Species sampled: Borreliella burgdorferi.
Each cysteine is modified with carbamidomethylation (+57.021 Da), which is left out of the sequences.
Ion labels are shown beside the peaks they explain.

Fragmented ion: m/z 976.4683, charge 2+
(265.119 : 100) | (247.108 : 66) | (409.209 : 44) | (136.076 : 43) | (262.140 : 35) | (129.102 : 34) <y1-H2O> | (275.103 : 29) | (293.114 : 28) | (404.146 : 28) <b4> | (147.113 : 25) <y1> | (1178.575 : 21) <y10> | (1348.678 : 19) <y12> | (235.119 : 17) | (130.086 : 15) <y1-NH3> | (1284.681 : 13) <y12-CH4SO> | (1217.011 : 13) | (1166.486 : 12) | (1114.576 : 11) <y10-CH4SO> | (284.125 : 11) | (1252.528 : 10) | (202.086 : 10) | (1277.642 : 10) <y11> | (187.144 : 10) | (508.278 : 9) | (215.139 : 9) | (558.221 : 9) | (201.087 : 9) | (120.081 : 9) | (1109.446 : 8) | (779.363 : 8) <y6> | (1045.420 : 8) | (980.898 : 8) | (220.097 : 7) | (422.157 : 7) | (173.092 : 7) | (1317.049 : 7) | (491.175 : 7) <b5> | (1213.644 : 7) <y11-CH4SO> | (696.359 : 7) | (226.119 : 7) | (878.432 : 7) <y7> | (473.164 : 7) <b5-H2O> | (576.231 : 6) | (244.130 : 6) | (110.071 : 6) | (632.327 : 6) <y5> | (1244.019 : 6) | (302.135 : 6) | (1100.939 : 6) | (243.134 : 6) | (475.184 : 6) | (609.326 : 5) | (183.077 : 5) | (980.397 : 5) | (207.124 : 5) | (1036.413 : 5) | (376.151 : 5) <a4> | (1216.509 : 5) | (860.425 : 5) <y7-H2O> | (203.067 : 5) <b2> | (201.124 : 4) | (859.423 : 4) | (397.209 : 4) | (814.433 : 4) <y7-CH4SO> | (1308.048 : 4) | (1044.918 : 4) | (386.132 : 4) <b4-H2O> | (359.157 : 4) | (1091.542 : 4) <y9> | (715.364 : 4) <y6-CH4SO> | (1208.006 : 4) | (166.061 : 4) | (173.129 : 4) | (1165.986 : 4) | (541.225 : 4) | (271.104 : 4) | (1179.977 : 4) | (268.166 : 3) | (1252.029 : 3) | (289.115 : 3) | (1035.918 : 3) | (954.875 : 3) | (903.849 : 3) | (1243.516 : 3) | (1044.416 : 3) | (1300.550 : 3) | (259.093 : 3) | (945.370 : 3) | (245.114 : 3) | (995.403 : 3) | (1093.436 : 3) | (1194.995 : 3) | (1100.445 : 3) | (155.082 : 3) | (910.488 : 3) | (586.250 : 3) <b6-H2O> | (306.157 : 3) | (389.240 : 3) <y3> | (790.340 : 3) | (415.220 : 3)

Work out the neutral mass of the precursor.
1950.922 Da; that is (m/z − 1.00728) times 2.

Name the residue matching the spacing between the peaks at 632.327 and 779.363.
It works out to 147.036, which fits methionine (M) with oxidation (residue mass 147.035).

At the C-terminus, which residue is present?
K (lysine).

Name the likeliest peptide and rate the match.
SDSNSIAVSNVVM(ox)NEIEK
Conf.: secure, 99%
Alternative assignments: nothing close

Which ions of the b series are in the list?
b2, b4 and b5.